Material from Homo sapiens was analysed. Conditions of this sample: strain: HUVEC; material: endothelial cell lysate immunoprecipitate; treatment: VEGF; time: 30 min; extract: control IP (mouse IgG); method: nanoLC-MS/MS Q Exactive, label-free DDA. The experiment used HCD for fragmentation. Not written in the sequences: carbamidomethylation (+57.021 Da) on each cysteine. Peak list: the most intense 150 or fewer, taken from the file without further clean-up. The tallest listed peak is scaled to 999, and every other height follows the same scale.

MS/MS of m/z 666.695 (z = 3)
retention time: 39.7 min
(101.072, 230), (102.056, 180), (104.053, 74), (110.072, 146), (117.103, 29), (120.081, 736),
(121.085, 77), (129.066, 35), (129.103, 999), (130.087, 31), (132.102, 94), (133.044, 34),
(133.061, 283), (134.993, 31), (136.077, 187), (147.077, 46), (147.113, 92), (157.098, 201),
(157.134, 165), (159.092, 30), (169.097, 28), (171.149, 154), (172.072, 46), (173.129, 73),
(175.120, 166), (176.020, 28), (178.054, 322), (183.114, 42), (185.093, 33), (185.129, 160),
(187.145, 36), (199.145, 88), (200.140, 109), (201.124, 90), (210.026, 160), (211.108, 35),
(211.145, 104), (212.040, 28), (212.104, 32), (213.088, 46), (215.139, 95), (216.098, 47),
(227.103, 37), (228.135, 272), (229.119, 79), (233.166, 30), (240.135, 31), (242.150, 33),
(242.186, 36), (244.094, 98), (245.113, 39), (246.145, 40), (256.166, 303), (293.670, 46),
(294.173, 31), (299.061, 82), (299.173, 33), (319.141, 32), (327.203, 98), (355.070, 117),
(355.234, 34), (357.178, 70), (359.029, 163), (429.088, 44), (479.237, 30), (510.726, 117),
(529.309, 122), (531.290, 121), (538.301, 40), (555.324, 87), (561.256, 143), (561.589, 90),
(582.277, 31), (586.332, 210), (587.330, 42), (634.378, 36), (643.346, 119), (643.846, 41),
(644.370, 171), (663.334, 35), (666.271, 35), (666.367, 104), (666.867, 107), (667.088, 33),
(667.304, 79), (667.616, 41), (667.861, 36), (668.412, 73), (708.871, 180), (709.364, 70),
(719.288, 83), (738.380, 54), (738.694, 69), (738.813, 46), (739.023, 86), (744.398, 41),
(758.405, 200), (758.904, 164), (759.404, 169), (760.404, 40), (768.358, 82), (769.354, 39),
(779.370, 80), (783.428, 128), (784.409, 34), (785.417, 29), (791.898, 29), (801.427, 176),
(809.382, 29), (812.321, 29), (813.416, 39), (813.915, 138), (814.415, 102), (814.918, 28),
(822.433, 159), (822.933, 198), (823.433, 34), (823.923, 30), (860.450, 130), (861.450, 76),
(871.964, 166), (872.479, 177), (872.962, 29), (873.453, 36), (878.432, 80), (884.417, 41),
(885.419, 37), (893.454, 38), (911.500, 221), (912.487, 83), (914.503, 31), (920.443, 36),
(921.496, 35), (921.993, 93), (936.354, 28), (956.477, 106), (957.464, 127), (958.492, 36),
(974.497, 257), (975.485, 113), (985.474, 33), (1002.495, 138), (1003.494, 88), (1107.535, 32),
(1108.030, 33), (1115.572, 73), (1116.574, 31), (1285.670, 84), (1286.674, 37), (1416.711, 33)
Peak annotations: 147.113 y_1; 529.309 y_4; 801.427 y_7; 1002.495 y_9; 1115.572 y_10; 1285.670 y_12; 643.346 y_12^2; 1416.711 y_13; 708.871 y_13^2; 758.405 y_14^2; 822.433 y_15^2; 871.964 y_16^2; 921.496 y_17^2; 157.098 b_2; 256.166 b_3; 355.234 b_4; 130.087 y_1-NH3; 784.409 y_7-NH3; 985.474 y_9-NH3; 813.416 y_15-H2O^2; 813.915 y_15-NH3^2; 912.487 y_17-H2O^2; 129.103 a_2; 327.203 internal VVQ; 101.072 Q immonium; 102.056 E immonium; 104.053 M immonium; 643.846 y_12^2+i; 758.904 y_14^2+i; 759.404 y_14^2+2i; 785.417 y_7-NH3+i; 814.415 y_15-NH3^2+i; 814.918 y_15-NH3^2+2i; 822.933 y_15^2+i; 823.433 y_15^2+2i; 1003.494 y_9+i; 1116.574 y_10+i; 1286.674 y_12+i
Rank 1: GVVVQVMGLLSNSGQPERK
Confidence: highly likely
Competing matches: -
Modifications: none | Molecular formula: C85H148N26O27S | Matched intensity: 34% | Bonds covered: 11 of 18 | Protein: Ras GTPase-activating protein-binding protein 2 (G3BP2, Q9UN86) | Neutral mass: 1997.063 Da | Order not fixed by the main ion series: G1-V2, G8-L9, S11-N12, S13-Q15, P16-R18